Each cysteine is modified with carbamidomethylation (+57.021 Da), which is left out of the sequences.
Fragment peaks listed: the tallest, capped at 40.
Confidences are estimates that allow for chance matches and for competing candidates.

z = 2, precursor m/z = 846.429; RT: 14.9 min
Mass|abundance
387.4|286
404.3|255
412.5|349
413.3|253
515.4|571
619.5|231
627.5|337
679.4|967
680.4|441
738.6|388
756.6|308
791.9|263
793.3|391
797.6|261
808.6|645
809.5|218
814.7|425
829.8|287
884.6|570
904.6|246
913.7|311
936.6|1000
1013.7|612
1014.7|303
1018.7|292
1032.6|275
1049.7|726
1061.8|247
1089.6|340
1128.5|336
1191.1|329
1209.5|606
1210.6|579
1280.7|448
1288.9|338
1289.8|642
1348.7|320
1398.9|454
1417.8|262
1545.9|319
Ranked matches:
1) LAVQACLQEFQQEK [secure, 99%]
Modified residues: only the fixed ones
Theoretical neutral mass: 1690.8349 Da
Share of listed intensity explained: 47%
Bond coverage: 7 of 13
Protein match: Kinesin motor domain-containing protein (A0A8R2LWA4)
Location: 717-730
Observed mass: 1690.843 Da
Assigned peaks: [(404.3, "y3"), (679.4, "y5"), (808.6, "y6"), (936.6, "y7"), (1049.7, "y8"), (1280.7, "y10"), (412.5, "b4"), (756.6, "b7"), (884.6, "b8"), (1013.7, "b9"), (1288.9, "b11"), (1545.9, "b13"), (387.4, "y3-17"), (680.4, "y5 isotope"), (809.5, "y6 isotope"), (1014.7, "b9 isotope")]

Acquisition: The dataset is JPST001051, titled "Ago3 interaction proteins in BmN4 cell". Taxonomy: Bombyx mori. enzyme=trypsin. Instrument: LTQ Orbitrap Velos, CID. Fragment tolerance: 0.5 m/z.